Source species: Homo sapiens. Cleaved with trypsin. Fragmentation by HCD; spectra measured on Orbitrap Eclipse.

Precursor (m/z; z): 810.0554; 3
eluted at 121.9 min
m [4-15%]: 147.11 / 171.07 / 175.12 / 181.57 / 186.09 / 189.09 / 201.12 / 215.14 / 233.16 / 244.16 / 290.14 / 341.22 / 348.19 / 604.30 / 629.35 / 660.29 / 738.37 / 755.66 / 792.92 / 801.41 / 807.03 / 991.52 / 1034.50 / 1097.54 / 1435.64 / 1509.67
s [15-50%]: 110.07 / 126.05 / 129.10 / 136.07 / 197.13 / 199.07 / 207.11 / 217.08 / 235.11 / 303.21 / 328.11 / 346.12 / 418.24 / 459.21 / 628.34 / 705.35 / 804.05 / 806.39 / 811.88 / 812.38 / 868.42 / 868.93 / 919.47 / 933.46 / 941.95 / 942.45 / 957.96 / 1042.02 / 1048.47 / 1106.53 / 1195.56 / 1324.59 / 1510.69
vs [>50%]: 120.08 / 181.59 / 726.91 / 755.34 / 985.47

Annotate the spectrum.
120.08: Imm-F, 129.10: y1-18, 147.11: y1, 186.09: int. GQ, 189.09: a2, 199.07: b2-18, 201.12: int. IS, 207.11: int. SF-28, 217.08: b2, 235.11: int. SF, 303.21: y2, 328.11: b3-18, 346.12: b3, 348.19: int. ISF, 418.24: y3, 459.21: b4, 604.30: y5, 705.35: y6, 755.34: y13^2, 804.05: p-18^3, 806.39: b7, 811.88: y14^2, 812.38: y14^2 M+1, 868.42: y15^2, 868.93: y15^2 M+1, 919.47: b8, 933.46: y8, 941.95: y16^2, 942.45: y16^2 M+1, 985.47: y17^2, 1042.02: y18^2, 1048.47: y9, 1097.54: y19-18^2, 1106.53: y19^2, 1195.56: y10, 1324.59: y11, 1509.67: y13

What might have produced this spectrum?
N[+0.9840]TEISFILGQEFDEVTADDRK
Match confidence: 98%

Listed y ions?
y1, y2, y3, y5, y6, y8, y9, y10, y11, y13, y14, y15, y16, y17, y18 and y19.

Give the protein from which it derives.
Fatty acid-binding protein, adipocyte (FABP4, P15090), residues 60 to 80.

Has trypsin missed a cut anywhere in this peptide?
The peptide has 1, after R20.

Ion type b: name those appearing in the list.
b2, b3, b4, b7 and b8.